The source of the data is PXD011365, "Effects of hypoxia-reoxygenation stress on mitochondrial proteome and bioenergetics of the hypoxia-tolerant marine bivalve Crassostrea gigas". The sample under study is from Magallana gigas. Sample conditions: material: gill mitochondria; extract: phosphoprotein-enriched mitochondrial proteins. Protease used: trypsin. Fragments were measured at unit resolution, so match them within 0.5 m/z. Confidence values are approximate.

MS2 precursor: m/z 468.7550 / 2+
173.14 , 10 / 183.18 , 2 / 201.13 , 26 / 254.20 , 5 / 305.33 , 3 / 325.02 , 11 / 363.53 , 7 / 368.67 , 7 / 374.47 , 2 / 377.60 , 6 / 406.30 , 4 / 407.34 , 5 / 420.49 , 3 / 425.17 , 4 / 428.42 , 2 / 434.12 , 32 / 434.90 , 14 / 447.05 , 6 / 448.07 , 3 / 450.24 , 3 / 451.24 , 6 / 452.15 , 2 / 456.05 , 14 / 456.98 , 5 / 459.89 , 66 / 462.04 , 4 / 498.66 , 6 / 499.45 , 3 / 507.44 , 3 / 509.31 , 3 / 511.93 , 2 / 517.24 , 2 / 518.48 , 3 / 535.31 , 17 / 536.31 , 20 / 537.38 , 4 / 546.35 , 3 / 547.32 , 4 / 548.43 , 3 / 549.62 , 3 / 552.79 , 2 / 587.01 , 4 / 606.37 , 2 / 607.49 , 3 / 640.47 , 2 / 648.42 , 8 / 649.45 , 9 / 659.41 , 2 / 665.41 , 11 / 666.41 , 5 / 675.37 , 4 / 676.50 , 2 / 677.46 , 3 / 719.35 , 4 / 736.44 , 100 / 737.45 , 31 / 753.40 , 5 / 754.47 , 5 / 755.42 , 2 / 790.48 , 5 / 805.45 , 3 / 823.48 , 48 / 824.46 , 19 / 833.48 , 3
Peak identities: 407.34: y3 +FLK, 536.31: y4 +E, 665.41: y5 +E, 736.44: y6 +A, 823.48: y7 +S, 201.13: b2 +IS, 677.46: b6, 790.48: b7 +L, 648.42: y5-NH3, 805.45: y7-H2O, 183.18: b2-H2O, 254.20: b3-H2O, 659.41: b6-H2O, 173.14: a2, 649.45: a6, 459.89: precursor-H2O^2, 537.38: y4+i, 666.41: y5+i, 737.45: y6+i, 824.46: y7+i
Match: ISAEEFLK
Conf.: confident
Close rivals: -
Mods: none | Chemical formula: C43H69N9O14 | Precursor mass error: -1.0 ppm | Explained intensity: 62% | Stretches of unproven order: none